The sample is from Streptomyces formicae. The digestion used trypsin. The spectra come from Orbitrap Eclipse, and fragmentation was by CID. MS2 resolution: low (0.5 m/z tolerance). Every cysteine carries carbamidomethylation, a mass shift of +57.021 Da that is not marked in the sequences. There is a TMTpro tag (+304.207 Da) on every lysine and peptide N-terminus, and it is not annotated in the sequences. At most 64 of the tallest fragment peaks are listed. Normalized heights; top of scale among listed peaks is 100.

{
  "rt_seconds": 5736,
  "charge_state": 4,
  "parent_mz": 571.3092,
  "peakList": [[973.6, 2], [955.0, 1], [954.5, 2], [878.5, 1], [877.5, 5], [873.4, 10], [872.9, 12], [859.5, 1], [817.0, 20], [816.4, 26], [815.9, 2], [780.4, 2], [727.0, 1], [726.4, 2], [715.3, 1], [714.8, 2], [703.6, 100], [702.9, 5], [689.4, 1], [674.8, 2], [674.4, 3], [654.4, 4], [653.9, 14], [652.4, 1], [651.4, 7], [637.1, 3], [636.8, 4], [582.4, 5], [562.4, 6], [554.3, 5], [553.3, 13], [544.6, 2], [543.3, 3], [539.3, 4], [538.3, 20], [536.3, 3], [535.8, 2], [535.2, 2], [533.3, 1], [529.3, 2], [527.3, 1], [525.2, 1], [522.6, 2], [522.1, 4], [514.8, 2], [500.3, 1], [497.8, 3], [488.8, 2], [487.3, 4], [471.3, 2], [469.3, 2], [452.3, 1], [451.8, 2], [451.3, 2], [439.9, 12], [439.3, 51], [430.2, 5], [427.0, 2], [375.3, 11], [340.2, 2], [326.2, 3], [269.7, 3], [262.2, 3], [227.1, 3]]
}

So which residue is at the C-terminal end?
Arginine, R.

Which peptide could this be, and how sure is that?
FVFDQHDLVPELYLSR (prob. 99%)

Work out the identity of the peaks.
262.2 (y2) | 375.3 (y3) | 538.3 (y4) | 269.7 (y4++) | 651.4 (y5) | 877.5 (y7) | 439.3 (y7++) | 488.8 (y8++) | 653.9 (b8++) | 703.6 (b9++) | 816.4 (b11++) | 872.9 (b12++) | 539.3 (y4 isotope) | 652.4 (y5 isotope) | 878.5 (y7 isotope)

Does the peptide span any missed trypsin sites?
No.

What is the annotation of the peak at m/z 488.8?
mz=488.8; ion=y8++; description=the last 8 residues (VPELYLSR), charge 2+

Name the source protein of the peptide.
D-inositol 3-phosphate glycosyltransferase (KY5_0165c, A0A291Q0Y9), residues 129 to 144.